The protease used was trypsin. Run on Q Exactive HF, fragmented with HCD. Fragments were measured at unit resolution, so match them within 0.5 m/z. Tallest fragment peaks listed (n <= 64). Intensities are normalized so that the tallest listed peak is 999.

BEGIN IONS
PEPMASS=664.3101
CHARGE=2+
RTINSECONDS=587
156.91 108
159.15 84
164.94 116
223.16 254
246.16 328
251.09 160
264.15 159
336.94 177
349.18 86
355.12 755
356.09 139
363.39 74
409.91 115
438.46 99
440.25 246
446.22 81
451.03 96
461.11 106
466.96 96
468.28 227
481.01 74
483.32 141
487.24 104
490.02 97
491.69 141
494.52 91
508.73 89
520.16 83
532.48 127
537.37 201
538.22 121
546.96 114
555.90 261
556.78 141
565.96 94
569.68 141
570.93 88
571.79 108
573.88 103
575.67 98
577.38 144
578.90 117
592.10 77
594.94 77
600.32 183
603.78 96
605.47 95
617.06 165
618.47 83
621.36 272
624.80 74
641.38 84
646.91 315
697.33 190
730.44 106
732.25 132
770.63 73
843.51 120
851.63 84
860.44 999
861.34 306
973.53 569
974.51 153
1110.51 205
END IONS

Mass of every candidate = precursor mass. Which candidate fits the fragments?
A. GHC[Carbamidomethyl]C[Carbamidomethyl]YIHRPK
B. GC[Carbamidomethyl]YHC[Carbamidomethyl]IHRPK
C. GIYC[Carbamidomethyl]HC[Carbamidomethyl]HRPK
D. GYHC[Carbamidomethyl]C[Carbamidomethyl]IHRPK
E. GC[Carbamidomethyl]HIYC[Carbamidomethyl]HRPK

E: GC[Carbamidomethyl]HIYC[Carbamidomethyl]HRPK. Counting the matched b and y ions gives 4 for A, 3 for B, 5 for C, 1 for D and 10 for E.

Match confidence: 0.99
Fragment matches:
- y5++, 349.18
- b3, 355.12
- b3 iso1, 356.09
- a4, 440.25
- b4, 468.28
- y7++, 487.24
- y4, 537.37
- y8++, 555.90
- y5, 697.33
- y6, 860.44
- y6 iso1, 861.34
- y7, 973.53
- y7 iso1, 974.51
- y8, 1110.51